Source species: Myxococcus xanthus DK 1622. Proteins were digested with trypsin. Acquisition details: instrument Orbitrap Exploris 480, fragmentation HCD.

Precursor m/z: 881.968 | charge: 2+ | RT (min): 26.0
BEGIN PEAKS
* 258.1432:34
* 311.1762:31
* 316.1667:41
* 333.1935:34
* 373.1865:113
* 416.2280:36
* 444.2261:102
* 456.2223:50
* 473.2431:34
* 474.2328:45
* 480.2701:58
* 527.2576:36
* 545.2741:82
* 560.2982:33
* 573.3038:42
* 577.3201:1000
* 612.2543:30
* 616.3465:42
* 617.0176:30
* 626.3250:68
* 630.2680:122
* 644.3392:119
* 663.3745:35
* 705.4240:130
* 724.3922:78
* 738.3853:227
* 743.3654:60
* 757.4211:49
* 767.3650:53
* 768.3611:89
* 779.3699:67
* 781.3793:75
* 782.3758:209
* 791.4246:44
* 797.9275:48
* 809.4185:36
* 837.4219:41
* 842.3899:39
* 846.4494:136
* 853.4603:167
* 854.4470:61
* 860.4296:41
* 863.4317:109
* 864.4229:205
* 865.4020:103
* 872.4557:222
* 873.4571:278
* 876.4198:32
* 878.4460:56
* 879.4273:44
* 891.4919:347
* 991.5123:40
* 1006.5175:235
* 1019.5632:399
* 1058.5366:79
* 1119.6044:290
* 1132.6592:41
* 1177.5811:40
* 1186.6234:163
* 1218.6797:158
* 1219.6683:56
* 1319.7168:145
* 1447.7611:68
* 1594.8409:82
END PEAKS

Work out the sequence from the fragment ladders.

The precursor at m/z 881.968, charge 2+, has a neutral mass of 1761.921 Da.

The y-ion series, read from the C-terminus, with a start of 19.018 (water plus a proton):
y ion 480.2701: +461.2523 = a gap that this step does not resolve
y ion 577.3201: +97.0500 = P
y ion 705.4240: +128.1039 = K
y ion 891.4919: +186.0679 = W
y ion 1006.5175: +115.0256 = D
y ion 1119.6044: +113.0869 = L/I
y ion 1218.6797: +99.0753 = V
y ion 1319.7168: +101.0371 = T
y ion 1447.7611: +128.0443 = Q
y ion 1594.8409: +147.0798 = F
Mass difference, last y ion to MH+: 168.09 = maybe A + P; order not shown

Beginning at a proton (1.007), read the b ions from the N-terminus:
b ion 316.1667: +315.1594 = a gap that this step does not resolve
b ion 444.2261: +128.0594 = Q
b ion 545.2741: +101.0480 = T
b ion 644.3392: +99.0651 = V
b ion 757.4211: +113.0819 = L/I
b ion 872.4557: +115.0346 = D
b ion 1058.5366: +186.0809 = W
b ion 1186.6234: +128.0868 = K

Together the steps give {168.09}FQTVLDWKP{461.2523}, with each open stretch written as its mass. Leu and Ile weigh the same, so both are written L.

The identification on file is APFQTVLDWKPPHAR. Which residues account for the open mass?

Gap 168.09 -> AP (168.090)
Gap 461.2523 -> PHAR (461.250)
The peptide's calculated mass is 1761.931 Da.

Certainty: good, 90%
Assignments: b3+ = 316.1667 | PFQ internal = 373.1865 | a4+ = 416.2280 | b4+ = 444.2261 | PFQT internal = 474.2328 | y4+ = 480.2701 | b5-H2O+ = 527.2576 | b5+ = 545.2741 | y9++ = 560.2982 | PFQTV internal = 573.3038 | y5+ = 577.3201 | a6+ = 616.3465 | b6-H2O+ = 626.3250 | b6+ = 644.3392 | y6+ = 705.4240 | y12++ = 724.3922 | b7+ = 757.4211 | y13++ = 797.9275 | y14++ = 846.4494 | b8-H2O+ = 854.4470 | b8+ = 872.4557 | parent-NH3++ = 873.4571 | y7+ = 891.4919 | y8+ = 1006.5175 | b9+ = 1058.5366 | y9+ = 1119.6044 | b10+ = 1186.6234 | y10+ = 1218.6797 | y11+ = 1319.7168 | y12+ = 1447.7611 | y13+ = 1594.8409